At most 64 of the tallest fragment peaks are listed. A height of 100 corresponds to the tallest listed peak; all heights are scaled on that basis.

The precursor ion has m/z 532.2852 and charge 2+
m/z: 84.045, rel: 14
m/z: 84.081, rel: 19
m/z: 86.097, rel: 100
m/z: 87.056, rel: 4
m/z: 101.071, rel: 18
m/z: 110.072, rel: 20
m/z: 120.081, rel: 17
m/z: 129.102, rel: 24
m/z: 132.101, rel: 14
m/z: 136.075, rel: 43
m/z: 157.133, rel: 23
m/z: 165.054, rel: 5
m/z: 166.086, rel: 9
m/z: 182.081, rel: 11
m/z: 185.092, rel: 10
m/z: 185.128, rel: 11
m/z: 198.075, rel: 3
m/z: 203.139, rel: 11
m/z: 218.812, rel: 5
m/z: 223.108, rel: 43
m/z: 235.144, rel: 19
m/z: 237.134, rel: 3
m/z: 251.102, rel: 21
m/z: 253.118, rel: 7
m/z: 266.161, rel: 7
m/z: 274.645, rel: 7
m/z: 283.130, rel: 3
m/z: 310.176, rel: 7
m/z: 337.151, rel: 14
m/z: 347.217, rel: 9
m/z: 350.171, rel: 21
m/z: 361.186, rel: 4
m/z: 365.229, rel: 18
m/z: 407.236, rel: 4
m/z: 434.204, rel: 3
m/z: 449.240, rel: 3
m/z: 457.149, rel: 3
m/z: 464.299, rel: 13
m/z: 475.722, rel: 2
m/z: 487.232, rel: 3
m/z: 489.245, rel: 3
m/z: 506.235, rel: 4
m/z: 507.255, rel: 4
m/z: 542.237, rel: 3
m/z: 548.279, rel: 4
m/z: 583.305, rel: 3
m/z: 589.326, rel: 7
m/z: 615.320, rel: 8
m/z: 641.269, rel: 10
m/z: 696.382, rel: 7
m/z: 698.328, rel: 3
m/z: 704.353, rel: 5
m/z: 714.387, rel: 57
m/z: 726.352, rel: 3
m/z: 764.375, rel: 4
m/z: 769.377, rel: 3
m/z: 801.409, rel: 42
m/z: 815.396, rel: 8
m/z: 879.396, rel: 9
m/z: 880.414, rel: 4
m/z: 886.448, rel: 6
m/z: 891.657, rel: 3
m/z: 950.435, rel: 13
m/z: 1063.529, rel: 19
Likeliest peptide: SYVHKVPSF
P(correct): 99%
Mods: none; Calculated mass: 1062.5498 Da; Mass error: +5.7 ppm; Cleavages seen: 7 of 8; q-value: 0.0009; Protein match: Mediator of RNA polymerase II transcription subunit 13-like (MED13L, Q71F56); Location: 933-941; Taxon: Homo sapiens; Order not shown by the fragments: S1-Y2
Peak assignments:
m/z: 84.045, rel: 14, label: ?
m/z: 84.081, rel: 19, label: Imm-K-NH3
m/z: 86.097, rel: 100, label: ?
m/z: 87.056, rel: 4, label: ?
m/z: 101.071, rel: 18, label: ?
m/z: 110.072, rel: 20, label: Imm-H
m/z: 120.081, rel: 17, label: Imm-F
m/z: 129.102, rel: 24, label: ?
m/z: 132.101, rel: 14, label: ?
m/z: 136.075, rel: 43, label: Imm-Y
m/z: 157.133, rel: 23, label: ?
m/z: 165.054, rel: 5, label: ?
m/z: 166.086, rel: 9, label: y1
m/z: 182.081, rel: 11, label: ?
m/z: 185.092, rel: 10, label: ?
m/z: 185.128, rel: 11, label: ?
m/z: 198.075, rel: 3, label: ?
m/z: 203.139, rel: 11, label: ?
m/z: 218.812, rel: 5, label: ?
m/z: 223.108, rel: 43, label: a2
m/z: 235.144, rel: 19, label: ?
m/z: 237.134, rel: 3, label: ?
m/z: 251.102, rel: 21, label: b2
m/z: 253.118, rel: 7, label: y2
m/z: 266.161, rel: 7, label: ?
m/z: 274.645, rel: 7, label: ?
m/z: 283.130, rel: 3, label: ?
m/z: 310.176, rel: 7, label: ?
m/z: 337.151, rel: 14, label: ?
m/z: 347.217, rel: 9, label: ?
m/z: 350.171, rel: 21, label: b3
m/z: 361.186, rel: 4, label: ?
m/z: 365.229, rel: 18, label: int. VHK
m/z: 407.236, rel: 4, label: y7++
m/z: 434.204, rel: 3, label: ?
m/z: 449.240, rel: 3, label: y4
m/z: 457.149, rel: 3, label: ?
m/z: 464.299, rel: 13, label: int. VHKV
m/z: 475.722, rel: 2, label: ?
m/z: 487.232, rel: 3, label: b4
m/z: 489.245, rel: 3, label: ?
m/z: 506.235, rel: 4, label: ?
m/z: 507.255, rel: 4, label: ?
m/z: 542.237, rel: 3, label: ?
m/z: 548.279, rel: 4, label: ?
m/z: 583.305, rel: 3, label: ?
m/z: 589.326, rel: 7, label: ?
m/z: 615.320, rel: 8, label: b5
m/z: 641.269, rel: 10, label: ?
m/z: 696.382, rel: 7, label: b6-H2O
m/z: 698.328, rel: 3, label: ?
m/z: 704.353, rel: 5, label: ?
m/z: 714.387, rel: 57, label: b6
m/z: 726.352, rel: 3, label: ?
m/z: 764.375, rel: 4, label: ?
m/z: 769.377, rel: 3, label: ?
m/z: 801.409, rel: 42, label: ?
m/z: 815.396, rel: 8, label: ?
m/z: 879.396, rel: 9, label: ?
m/z: 880.414, rel: 4, label: ?
m/z: 886.448, rel: 6, label: ?
m/z: 891.657, rel: 3, label: ?
m/z: 950.435, rel: 13, label: ?
m/z: 1063.529, rel: 19, label: ?

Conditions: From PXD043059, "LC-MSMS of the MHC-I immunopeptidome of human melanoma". Origin (species): Homo sapiens. Experimental condition: extract: MHC class I immunoprecipitated peptides. Protease: none. Acquisition was done on orbitrap.